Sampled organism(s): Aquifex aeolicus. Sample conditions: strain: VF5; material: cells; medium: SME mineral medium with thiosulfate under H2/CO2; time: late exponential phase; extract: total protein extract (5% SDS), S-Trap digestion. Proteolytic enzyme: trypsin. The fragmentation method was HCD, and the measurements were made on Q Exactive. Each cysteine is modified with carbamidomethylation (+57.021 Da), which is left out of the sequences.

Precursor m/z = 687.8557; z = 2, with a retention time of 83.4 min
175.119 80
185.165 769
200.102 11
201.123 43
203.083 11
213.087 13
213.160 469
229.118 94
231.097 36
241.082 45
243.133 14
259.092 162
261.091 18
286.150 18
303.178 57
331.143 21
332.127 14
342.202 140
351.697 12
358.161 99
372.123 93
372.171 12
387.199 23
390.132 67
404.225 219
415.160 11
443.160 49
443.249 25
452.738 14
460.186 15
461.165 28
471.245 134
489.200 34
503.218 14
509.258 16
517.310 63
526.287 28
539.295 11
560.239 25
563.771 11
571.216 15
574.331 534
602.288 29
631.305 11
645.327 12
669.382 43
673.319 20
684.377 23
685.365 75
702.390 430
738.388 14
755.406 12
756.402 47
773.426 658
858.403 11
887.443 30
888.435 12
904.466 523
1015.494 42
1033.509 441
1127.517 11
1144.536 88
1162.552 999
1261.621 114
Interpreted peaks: 175.119 y1 | 303.178 y2 | 404.225 y3 | 517.310 y4 | 574.331 y5 | 702.390 y6 | 351.697 y6²⁺ | 773.426 y7 | 904.466 y8 | 452.738 y8²⁺ | 1033.509 y9 | 1162.552 y10 | 1261.621 y11 | 213.160 b2 | 342.202 b3 | 471.245 b4 | 602.288 b5 | 673.319 b6 | 858.403 b8 | 286.150 y2-NH3 | 387.199 y3-NH3 | 684.377 y6-H2O | 685.365 y6-NH3 | 756.402 y7-NH3 | 887.443 y8-NH3 | 1015.494 y9-H2O | 1144.536 y10-H2O | 185.165 a2 | 443.249 a4 | 645.327 a6 | 200.102 internal AQ | 201.123 internal VE-CO | 203.083 internal MA | 229.118 internal VE | 231.097 internal EE-CO | 241.082 internal EE-H2O | 259.092 internal EE | 261.091 internal EM | 331.143 internal MAQ | 332.127 internal EMA | 358.161 internal VEE | 372.123 internal EEM-H2O | 390.132 internal EEM | 460.186 internal EMAQ | 489.200 internal VEEM
Possible peptides: {"IVEEMAQGLTQR": 0.99}
Theoretical neutral mass: 1373.6973 Da
Bonds covered: 11 of 11
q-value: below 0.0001
Measured neutral mass: 1373.697 Da
Order taken from the database: none